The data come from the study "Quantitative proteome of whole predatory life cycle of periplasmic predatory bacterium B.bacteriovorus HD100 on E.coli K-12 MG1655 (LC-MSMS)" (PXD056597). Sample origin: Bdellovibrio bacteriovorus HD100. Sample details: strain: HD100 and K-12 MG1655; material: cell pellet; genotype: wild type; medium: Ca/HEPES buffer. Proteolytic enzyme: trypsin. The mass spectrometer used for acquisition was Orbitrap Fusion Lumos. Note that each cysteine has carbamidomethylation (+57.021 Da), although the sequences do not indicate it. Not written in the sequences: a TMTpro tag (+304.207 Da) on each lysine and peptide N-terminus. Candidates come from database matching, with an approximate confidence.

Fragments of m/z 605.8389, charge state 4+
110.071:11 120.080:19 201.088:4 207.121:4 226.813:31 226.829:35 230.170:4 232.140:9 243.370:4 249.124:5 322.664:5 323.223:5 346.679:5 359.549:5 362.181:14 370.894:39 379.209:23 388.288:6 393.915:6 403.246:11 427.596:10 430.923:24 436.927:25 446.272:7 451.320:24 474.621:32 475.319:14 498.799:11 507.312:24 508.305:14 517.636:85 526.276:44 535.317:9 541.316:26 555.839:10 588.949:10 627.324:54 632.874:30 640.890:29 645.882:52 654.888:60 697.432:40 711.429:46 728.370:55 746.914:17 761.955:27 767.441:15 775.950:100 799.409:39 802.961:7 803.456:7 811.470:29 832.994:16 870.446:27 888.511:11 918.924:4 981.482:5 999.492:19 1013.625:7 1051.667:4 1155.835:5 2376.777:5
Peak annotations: {"y_2 +GR": 232.140, "y_3 +F": 379.209, "y_4 +F": 526.276, "y_5 +T": 627.324, "y_6 +T": 728.370, "y_7 +A": 799.409, "y_8 +A": 870.446, "y_9 +E": 999.492, "b_6": 1013.625, "b_6^2+": 507.312, "b_7^2+ +P": 555.839, "b_7^3+": 370.894, "b_8^3+ +P": 403.246, "b_9^2+ +T": 654.888, "b_9^3+": 436.927, "b_10^2+ +L": 711.429, "b_10^3+": 474.621, "b_11^2+ +E": 775.950, "b_11^3+": 517.636, "b_12^2+ +A": 811.470, "b_12^3+": 541.316, "y_3-NH3": 362.181, "y_9-H2O": 981.482, "b_6-NH3^2+": 498.799, "b_9-H2O^2+": 645.882, "b_11-NH3^2+": 767.441, "b_12-NH3^2+": 802.961, "b_14-H2O^2+": 888.511, "internal EA": 201.088, "internal TF": 249.124, "imm. F": 120.080, "b_12-NH3^2+ isotope": 803.456}
Sequences that fit:
1. RLRPGEPPTLEAATTFFGR (prob. 99%)
Mods: only the fixed ones; Formula: C103[13C]7H175N29[15N]2O30; Theoretical neutral mass: 2419.3297 Da; Neutral mass: 2419.326 Da